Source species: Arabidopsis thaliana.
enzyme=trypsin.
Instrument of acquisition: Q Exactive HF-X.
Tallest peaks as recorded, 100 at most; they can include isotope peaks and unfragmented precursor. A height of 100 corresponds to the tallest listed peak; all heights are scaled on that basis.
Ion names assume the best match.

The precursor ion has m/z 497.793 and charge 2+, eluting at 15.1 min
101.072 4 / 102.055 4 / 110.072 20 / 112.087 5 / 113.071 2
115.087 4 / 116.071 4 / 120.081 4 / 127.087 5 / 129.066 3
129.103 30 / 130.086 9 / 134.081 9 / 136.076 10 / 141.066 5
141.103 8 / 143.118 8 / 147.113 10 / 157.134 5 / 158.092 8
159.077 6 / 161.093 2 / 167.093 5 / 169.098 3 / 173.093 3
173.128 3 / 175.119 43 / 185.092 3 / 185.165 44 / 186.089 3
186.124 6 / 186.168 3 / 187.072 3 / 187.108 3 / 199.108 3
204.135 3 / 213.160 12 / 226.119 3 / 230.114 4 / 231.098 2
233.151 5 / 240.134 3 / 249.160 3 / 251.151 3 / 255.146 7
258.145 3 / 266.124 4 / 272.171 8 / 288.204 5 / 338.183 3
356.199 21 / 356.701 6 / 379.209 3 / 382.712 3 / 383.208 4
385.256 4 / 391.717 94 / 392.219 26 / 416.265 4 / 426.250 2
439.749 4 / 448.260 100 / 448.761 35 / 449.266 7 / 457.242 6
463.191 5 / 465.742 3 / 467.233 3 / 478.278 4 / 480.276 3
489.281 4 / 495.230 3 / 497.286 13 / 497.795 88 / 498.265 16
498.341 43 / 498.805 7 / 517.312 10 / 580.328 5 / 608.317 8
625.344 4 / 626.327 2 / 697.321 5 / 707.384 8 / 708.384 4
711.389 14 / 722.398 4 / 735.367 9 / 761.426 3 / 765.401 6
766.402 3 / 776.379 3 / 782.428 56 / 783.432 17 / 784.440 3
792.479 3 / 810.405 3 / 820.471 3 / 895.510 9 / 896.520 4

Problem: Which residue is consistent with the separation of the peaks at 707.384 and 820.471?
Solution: The gap is 113.087, which matches leucine or isoleucine (L/I), residue mass 113.084.

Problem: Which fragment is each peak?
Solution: [(448.260, "y7++"), (391.717, "y6++"), (497.795, "precursor++"), (782.428, "y6"), (185.165, "a2"), (175.119, "y1"), (448.761, "y7++ isotope"), (392.219, "y6++ isotope"), (356.199, "y5++"), (110.072, "immonium H"), (783.432, "y6 isotope"), (711.389, "y5"), (213.160, "b2"), (517.312, "y4"), (895.510, "y7"), (158.092, "y1-NH3"), (707.384, "b6"), (449.266, "y7++ 2nd isotope"), (356.701, "y5++ isotope"), (765.401, "y6-NH3"), (112.087, "immonium R-NH3"), (288.204, "y2"), (708.384, "b6 isotope"), (896.520, "y7 isotope"), (416.265, "y3"), (478.278, "b4"), (230.114, "internal-TQ"), (101.072, "immonium Q"), (439.749, "y7-NH3++"), (489.281, "precursor-NH3++"), (266.124, "internal-AH(cam)"), (383.208, "y6-NH3++"), (379.209, "internal-LAH(cam)"), (792.479, "a7"), (784.440, "y6 2nd isotope"), (495.230, "internal-AH(cam)TQ"), (382.712, "y6-H2O++"), (186.168, "a2 isotope"), (820.471, "b7"), (766.402, "y6-NH3 isotope")]

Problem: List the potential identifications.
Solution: VLAH(cam)TQIR
P(correct): 90%